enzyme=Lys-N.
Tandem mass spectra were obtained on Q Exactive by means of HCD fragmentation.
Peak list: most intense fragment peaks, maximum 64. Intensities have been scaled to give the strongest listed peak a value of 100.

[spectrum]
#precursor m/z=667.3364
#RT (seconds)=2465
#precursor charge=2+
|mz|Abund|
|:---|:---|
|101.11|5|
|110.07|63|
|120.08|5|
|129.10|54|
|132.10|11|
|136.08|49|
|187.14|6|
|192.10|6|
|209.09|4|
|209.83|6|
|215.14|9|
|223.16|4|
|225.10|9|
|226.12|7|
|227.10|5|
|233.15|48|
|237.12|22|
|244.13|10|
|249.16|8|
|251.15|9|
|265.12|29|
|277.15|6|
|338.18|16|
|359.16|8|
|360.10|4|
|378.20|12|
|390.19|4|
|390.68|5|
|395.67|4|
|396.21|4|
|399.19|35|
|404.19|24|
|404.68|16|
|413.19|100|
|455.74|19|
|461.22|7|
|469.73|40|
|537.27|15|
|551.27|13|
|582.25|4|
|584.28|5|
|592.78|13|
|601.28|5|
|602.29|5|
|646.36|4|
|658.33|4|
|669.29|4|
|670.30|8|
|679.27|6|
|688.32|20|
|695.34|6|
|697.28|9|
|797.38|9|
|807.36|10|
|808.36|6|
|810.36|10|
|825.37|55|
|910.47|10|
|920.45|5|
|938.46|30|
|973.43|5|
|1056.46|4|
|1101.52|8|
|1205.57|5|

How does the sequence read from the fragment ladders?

Precursor: m/z 667.3364; charge: 2+; neutral mass: 1332.658 Da.

y series read C-terminus first; origin at water plus a proton (19.018):
y1 132.10: +113.08 = L/I
y2 233.15: +101.05 = T
y3 396.21: +163.06 = Y
y5 646.36: +250.15 = perhaps H + L/I (order unknown)
y? 1205.57: +559.21 = a gap, left open
The gap from the last y ion to the whole peptide (MH+) is 128.10, which corresponds to K

From the N-terminus, the b series, with one proton (1.007) as its origin:
b2 244.13: +243.12 = perhaps D + K, or R + S (order unknown)
b3 359.16: +115.03 = D
b5 601.28: +242.12 = perhaps E + L/I, or K + N, or N + Q (order unknown)
b6 688.32: +87.04 = S
b7 825.37: +137.05 = H
b8 938.46: +113.09 = L/I
b9 1101.52: +163.06 = Y
From the last b ion to the whole peptide (MH+ - H2O): 214.13 = perhaps L/I + T (order unknown)

From b 244.13, y 1205.57 and the neutral mass: 115.03 = D

Result: KDD(242.12 Da)SHLYTL, incomplete where a mass is shown. Mass does not tell L from I, so L stands for either.

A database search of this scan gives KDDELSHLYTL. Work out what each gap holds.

EL accounts for the 242.12 gap (calc. 242.127).
Calculated mass 1332.656 Da; observed 1332.658 Da.

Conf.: 0.99
Peaks accounted for: y1 (132.10), y2 (233.15), y3 (396.21), y5 (646.36), y10 (1205.57), b2 (244.13), b3 (359.16), b5 (601.28), b6 (688.32), b7 (825.37), b7++ (413.19), b8 (938.46), b8++ (469.73), b9 (1101.52), b9++ (551.27), y2-H2O (215.14), y3-H2O (378.20), b2-H2O (226.12), b2-NH3 (227.10), b6-H2O (670.30), b7-H2O (807.36), b7-NH3 (808.36), b7-H2O++ (404.19), b7-NH3++ (404.68), b8-H2O (920.45), b8-NH3++ (461.22), b10-H2O++ (592.78), a1 (101.11), a7 (797.38), a8 (910.47), prec-H2O++ (658.33), internal-HL-CO (223.16), internal-SH (225.10), internal-YT-CO (237.12), internal-LY-CO (249.16), internal-HL (251.15), internal-YT (265.12), internal-LY (277.15), internal-LSH (338.18), internal-DDE (360.10), imm. H (110.07), imm. Y (136.08)